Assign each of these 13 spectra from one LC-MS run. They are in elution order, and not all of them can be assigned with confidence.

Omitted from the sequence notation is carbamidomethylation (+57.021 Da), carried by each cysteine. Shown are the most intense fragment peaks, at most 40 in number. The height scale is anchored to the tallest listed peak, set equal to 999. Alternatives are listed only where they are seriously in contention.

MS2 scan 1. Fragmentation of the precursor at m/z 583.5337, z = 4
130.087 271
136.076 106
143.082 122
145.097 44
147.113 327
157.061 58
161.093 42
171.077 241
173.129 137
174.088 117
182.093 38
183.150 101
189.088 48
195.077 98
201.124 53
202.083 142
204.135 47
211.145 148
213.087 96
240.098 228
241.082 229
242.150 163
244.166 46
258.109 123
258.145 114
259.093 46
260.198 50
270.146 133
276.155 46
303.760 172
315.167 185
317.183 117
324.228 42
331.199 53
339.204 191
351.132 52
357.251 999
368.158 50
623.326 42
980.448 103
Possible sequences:
1. NSLQEQQEEEEEARKNLEK (prob. 90%)
Fragment assignments:
147.113 → y1
276.155 → y2
623.326 → y10^2+
202.083 → b2
315.167 → b3
130.087 → y1-NH3
258.145 → y2-H2O
174.088 → a2

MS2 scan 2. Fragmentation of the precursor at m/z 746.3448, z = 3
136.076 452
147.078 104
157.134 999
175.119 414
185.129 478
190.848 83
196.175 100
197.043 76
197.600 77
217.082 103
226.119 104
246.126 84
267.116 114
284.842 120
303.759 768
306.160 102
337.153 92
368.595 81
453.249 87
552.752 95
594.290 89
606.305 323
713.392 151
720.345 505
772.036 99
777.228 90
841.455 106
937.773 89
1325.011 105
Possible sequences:
1. AIEPQKEEADENYNSVNMR (prob. 90%)
Fragment assignments:
175.119 → y1
306.160 → y2
606.305 → y5
720.345 → y6
185.129 → b2
157.134 → a2
226.119 → internal PQ
136.076 → imm. Y

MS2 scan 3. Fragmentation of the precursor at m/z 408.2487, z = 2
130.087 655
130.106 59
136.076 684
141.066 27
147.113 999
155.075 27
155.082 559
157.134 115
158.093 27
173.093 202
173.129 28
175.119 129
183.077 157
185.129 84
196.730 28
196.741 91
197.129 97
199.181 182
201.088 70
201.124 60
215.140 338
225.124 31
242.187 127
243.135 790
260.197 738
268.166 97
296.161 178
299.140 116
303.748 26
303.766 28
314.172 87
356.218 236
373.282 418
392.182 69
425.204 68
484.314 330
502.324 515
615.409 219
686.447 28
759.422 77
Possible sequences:
1. EALELLK (prob. 95%)
Fragment assignments:
147.113 → y1
260.197 → y2
373.282 → y3
502.324 → y4
615.409 → y5
686.447 → y6
201.088 → b2
314.172 → b3
130.087 → y1-NH3
242.187 → y2-H2O
484.314 → y4-H2O
183.077 → b2-H2O
296.161 → b3-H2O
425.204 → b4-H2O
173.093 → a2
157.134 → internal AL-CO
185.129 → internal AL
215.140 → internal LE-CO
225.124 → internal LE-H2O
243.135 → internal LE
356.218 → internal LEL

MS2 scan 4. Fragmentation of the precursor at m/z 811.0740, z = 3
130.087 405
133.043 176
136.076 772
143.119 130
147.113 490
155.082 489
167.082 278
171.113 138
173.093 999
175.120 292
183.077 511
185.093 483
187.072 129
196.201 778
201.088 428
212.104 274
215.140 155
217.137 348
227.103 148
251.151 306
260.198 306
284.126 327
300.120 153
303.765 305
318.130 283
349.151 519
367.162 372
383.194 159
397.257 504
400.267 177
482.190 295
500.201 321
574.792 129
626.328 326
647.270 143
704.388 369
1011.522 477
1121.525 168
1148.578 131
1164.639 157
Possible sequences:
1. EATTDFMIDSRPLTQVGGDHIK (prob. 90%)
Fragment assignments:
147.113 → y1
260.198 → y2
397.257 → y3
626.328 → y6
1164.639 → y11
704.388 → y13^2+
201.088 → b2
130.087 → y1-NH3
183.077 → b2-H2O
284.126 → b3-H2O
500.201 → b5-H2O
647.270 → b6-H2O
173.093 → a2
300.120 → internal TTD-H2O
318.130 → internal TTD

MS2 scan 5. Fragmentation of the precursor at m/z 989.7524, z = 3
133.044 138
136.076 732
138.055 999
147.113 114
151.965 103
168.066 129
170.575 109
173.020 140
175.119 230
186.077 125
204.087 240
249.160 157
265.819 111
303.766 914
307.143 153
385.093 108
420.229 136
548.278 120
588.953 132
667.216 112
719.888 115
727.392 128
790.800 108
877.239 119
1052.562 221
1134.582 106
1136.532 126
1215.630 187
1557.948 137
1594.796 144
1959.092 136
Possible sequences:
1. CEDCGGLLSEGDNQGCYPLDGHILCK (prob. 60%)
Fragment assignments:
147.113 → y1
307.143 → y2
420.229 → y3
727.392 → y6
1052.562 → y9
1215.630 → y10
1136.532 → y20-NH3^2+
133.044 → a1
136.076 → imm. Y

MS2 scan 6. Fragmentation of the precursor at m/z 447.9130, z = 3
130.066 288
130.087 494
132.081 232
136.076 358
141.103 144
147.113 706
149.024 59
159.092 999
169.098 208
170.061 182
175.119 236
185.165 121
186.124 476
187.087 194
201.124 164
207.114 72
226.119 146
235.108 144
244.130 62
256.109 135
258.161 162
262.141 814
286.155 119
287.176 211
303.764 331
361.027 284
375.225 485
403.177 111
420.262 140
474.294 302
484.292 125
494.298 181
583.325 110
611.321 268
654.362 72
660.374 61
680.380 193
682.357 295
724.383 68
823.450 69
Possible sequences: no confident match

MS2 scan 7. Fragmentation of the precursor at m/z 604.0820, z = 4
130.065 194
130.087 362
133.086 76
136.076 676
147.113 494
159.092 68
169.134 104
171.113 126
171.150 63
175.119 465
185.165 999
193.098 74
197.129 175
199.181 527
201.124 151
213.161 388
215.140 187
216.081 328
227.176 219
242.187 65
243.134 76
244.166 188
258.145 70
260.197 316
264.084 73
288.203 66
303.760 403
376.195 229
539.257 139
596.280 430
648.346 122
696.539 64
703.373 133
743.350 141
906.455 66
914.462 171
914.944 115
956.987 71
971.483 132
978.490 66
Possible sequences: not identified

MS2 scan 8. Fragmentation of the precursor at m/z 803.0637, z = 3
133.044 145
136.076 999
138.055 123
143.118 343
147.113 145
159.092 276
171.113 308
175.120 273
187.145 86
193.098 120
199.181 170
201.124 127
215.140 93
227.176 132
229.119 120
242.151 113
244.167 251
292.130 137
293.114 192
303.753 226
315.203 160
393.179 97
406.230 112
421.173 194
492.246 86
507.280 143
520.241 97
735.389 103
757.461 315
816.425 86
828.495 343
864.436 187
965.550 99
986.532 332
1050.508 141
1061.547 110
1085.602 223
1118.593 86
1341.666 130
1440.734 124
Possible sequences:
1. LLCSVIGGTEQAQWEDITGTTK (prob. 90%)
Fragment assignments:
147.113 → y1
406.230 → y4
507.280 → y5
735.389 → y7
864.436 → y8
1050.508 → y9
227.176 → b2
199.181 → a2
133.044 → imm. C(cam)
159.092 → imm. W

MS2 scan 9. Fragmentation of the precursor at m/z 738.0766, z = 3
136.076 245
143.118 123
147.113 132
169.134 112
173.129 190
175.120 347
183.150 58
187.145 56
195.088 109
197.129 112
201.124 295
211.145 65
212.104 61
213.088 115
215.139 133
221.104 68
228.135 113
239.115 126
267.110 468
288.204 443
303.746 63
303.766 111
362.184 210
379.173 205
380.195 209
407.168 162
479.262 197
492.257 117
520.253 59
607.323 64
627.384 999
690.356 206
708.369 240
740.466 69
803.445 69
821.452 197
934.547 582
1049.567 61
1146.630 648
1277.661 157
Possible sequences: none found

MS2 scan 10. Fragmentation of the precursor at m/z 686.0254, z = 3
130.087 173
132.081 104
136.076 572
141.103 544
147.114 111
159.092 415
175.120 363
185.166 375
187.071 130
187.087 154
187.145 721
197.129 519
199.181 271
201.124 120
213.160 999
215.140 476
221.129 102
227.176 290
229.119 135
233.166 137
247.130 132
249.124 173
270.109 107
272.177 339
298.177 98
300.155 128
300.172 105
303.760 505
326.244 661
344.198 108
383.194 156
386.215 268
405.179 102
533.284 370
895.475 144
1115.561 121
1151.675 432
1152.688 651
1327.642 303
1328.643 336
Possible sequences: no confident match

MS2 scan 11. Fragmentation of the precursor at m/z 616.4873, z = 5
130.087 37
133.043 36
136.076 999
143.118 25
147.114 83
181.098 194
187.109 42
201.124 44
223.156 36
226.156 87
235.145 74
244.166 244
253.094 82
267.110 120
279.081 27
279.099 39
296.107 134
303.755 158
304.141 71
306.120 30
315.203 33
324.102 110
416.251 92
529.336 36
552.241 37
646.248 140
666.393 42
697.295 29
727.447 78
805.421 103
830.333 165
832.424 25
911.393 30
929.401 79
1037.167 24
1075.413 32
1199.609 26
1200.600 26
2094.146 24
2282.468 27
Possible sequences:
1. SPHETYDVYCYVDHLDGDVFHITAPK (prob. 90%)
Fragment assignments:
147.114 → y1
244.166 → y2
315.203 → y3
416.251 → y4
529.336 → y5
666.393 → y6
1199.609 → y11
832.424 → y15^2+
552.241 → b5
830.333 → b7
929.401 → b8
130.087 → y1-NH3
226.156 → y2-H2O
304.141 → b3-H2O
697.295 → b6-H2O
911.393 → b8-H2O
253.094 → internal DH
267.110 → internal HE
279.099 → internal YD
296.107 → internal YC-CO
324.102 → internal YC
133.043 → imm. C(cam)
136.076 → imm. Y

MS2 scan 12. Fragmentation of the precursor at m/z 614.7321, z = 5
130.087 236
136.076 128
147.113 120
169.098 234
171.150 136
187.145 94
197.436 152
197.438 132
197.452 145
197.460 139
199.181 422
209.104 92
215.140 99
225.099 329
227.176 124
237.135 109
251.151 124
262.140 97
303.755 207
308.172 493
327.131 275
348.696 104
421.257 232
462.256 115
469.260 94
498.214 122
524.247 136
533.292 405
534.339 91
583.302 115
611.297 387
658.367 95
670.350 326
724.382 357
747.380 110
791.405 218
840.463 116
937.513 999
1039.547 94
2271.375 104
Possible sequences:
1. LLSHCLLSTLAVHLPNDFTPAVHASLDK (prob. 90%)
Fragment assignments:
147.113 → y1
262.140 → y2
462.256 → y4
533.292 → y5
670.350 → y6
840.463 → y8
937.513 → y9
469.260 → y9^2+
227.176 → b2
611.297 → b5
724.382 → b6
130.087 → y1-NH3
747.380 → y14-H2O^2+
199.181 → a2
583.302 → a5
169.098 → internal PA
187.145 → internal TL-CO
209.104 → internal HA
215.140 → internal TL
225.099 → internal SH
237.135 → internal VH
251.151 → internal HL
308.172 → internal AVH
327.131 → internal PND
421.257 → internal LAVH
498.214 → internal LSHC

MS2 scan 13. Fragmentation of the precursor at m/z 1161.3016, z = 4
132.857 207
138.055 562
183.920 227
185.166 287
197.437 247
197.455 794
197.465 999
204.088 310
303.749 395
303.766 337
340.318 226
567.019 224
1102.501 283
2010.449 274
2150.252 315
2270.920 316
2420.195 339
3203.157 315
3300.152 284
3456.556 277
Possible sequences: not identified

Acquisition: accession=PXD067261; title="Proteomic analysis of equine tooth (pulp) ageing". The biological source of the sample is Equus caballus. Sample details: material: dental pulp of cheek tooth; extract: guanidine hydrochloride extract. The peptides result from digestion with trypsin. Recorded on Q Exactive HF.